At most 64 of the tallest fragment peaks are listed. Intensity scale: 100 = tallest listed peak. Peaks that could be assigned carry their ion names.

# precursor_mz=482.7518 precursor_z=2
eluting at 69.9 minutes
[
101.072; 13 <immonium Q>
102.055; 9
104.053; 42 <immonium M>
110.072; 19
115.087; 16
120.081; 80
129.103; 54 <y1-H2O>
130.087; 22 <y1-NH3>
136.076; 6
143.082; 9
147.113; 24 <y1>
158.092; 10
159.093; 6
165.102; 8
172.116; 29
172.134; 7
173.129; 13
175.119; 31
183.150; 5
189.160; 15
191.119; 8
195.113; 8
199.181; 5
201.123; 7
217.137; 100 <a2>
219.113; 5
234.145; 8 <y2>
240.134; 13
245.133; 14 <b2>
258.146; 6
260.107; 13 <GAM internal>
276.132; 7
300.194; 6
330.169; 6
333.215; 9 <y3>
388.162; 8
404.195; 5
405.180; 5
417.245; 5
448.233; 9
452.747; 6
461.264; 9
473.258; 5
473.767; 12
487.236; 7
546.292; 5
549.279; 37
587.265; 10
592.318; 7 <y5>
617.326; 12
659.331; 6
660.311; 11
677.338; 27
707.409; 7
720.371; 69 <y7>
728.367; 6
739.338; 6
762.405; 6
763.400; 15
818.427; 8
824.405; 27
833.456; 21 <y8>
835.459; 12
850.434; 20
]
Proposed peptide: MLGAMQVSK
Confidence: 99%
Molecular formula: C40H73N11O12S2
Calculated monoisotopic mass: 963.4882 Da
Precursor error: +0.9 ppm
Residues whose order the peaks leave open: G3-A4, M5-Q6

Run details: Sample conditions: organism: Gallus gallus; fraction: high-pH fraction 7. Proteins were cut into peptides with trypsin. MS instrument: Q Exactive | fragmentation: HCD.